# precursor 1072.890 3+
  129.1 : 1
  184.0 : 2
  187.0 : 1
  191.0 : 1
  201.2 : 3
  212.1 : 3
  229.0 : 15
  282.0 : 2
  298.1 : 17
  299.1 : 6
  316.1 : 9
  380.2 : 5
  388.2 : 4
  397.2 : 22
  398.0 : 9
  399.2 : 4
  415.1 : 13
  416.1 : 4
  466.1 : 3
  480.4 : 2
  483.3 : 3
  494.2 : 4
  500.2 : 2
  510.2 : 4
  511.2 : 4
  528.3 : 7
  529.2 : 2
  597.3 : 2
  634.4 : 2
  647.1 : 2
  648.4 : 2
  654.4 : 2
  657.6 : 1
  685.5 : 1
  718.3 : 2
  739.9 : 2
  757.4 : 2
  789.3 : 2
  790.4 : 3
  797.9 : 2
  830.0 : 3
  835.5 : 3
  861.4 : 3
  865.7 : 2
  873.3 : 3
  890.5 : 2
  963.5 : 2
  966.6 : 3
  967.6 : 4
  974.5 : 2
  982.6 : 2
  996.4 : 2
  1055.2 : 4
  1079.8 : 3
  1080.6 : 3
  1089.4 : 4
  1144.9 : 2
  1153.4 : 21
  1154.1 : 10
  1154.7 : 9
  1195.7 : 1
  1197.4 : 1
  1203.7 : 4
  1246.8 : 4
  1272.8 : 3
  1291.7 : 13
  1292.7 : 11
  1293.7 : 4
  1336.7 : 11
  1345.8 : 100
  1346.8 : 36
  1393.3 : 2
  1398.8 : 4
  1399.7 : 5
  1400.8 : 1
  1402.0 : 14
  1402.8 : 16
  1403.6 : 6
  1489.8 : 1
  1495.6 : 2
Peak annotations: {"388.2": "y3+", "966.6": "y8+", "1291.7": "y11+", "1055.2": "y19++", "1153.4": "y21++", "1402.0": "y26++", "229.0": "b2+", "316.1": "b3+", "415.1": "b4+", "528.3": "b5+", "212.1": "b2-NH3+", "298.1": "b3-H2O+", "397.2": "b4-H2O+", "510.2": "b5-H2O+", "861.4": "b17-H2O++", "201.2": "a2+", "416.1": "b4+ iso1", "529.2": "b5+ iso1", "1292.7": "y11+ iso1"}
Best candidate: NNSVLPTSVPVTLDKSSADPDLTFSQDLKK (prob. 0.90)
Modified residues: none
Elemental formula: C140H230N36O50
Calculated monoisotopic mass: 3215.6562 Da
Cleavages seen: 9 of 29
Protein match: E3 ubiquitin-protein ligase TRIM31 (Trim31, Q8R0K2)
Position in protein: 325-354
Observed mass: 3215.648 Da
Residues whose order the peaks leave open: P6-V9, P10-V11, T12-D19, P20-L22, T23-D27, L28-K30

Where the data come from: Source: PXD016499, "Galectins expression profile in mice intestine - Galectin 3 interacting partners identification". Sample: Mus musculus. Sample details: strain: C57BL/6; material: jejunum enterocytes. Digestion protease: trypsin. Ion dissociation was performed by HCD. Expect fragment mass errors of up to 0.5 m/z.